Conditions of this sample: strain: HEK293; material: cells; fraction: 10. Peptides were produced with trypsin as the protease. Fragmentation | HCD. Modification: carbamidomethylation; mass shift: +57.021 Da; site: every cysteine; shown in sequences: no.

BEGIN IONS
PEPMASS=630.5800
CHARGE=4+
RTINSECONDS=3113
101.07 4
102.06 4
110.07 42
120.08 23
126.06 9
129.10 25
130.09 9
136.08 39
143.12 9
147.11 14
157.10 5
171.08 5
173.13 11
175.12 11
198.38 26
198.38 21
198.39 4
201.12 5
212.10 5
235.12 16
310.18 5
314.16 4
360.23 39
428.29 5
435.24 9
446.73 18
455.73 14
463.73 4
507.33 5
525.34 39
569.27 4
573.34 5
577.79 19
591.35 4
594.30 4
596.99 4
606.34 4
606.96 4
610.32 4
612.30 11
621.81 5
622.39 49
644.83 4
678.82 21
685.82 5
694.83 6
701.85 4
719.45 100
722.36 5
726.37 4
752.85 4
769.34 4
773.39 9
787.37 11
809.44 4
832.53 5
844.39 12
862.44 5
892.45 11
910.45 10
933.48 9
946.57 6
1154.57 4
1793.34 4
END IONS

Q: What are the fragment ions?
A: 147.11 -> y1 +K | 428.29 -> y4 +PAL | 525.34 -> y5 +P | 622.39 -> y6 +P | 719.45 -> y7 +P | 360.23 -> y7²⁺ | 832.53 -> y8 +L | 946.57 -> y9 +N | 235.12 -> b2 +HP | 726.37 -> b7 | 910.45 -> b9 +PS | 455.73 -> b9²⁺ | 1154.57 -> b11 +PF | 577.79 -> b11²⁺ | 694.83 -> b13²⁺ +SM[Oxidation] | 787.37 -> b15²⁺ +NA | 844.39 -> b16²⁺ +N | 129.10 -> y1-H2O | 130.09 -> y1-NH3 | 314.16 -> b3-H2O | 892.45 -> b9-H2O | 446.73 -> b9-H2O²⁺ | 612.30 -> b12-H2O²⁺ | 685.82 -> b13-H2O²⁺ | 173.13 -> int. LS-CO | 201.12 -> int. LS | 435.24 -> int. PHLS | 573.34 -> int. PPPPAL | 110.07 -> imm. H | 120.08 -> imm. F

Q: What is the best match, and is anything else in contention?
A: HPPHLSGPSPFSM[Oxidation]NANLPPPPALK, almost certain

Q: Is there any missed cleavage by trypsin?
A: Zero.